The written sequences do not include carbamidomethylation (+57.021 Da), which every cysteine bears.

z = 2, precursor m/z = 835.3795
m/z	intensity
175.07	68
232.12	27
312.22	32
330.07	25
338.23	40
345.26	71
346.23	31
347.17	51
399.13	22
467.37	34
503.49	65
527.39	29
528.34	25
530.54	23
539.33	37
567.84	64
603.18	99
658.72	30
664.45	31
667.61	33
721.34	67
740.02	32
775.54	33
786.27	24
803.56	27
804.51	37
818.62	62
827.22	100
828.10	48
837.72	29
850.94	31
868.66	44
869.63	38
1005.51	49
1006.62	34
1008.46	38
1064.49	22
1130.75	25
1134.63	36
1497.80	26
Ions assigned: y1 +R (175.07), y2 +G (232.12), y3 +I (345.26), b5 (527.39), b6 +H (664.45), parent-17^2 (827.22)
Proposed peptide: NHGAFHEDCTVGIGR - 0.90
Molecular formula: C69H104N24O23S; Bonds covered: 5 of 14; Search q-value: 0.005; Source protein: NADPH-dependent 7-cyano-7-deazaguanine reductase (queF, A9W6G8); Residues: 87-101; Observed mass: 1668.744 Da; Order not fixed by the main ion series: N1-F5, E7-G12

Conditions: Source species: Methylorubrum extorquens PA1. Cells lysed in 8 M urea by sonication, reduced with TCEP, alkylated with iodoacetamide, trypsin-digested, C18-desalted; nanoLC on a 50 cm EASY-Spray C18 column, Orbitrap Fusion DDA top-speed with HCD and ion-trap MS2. Sample details: strain: PA1; material: bacterial cells. Proteolysis was carried out with trypsin. The spectra come from Orbitrap Fusion, and fragmentation was by HCD. The fragment scans are low resolution (about ±0.5 m/z).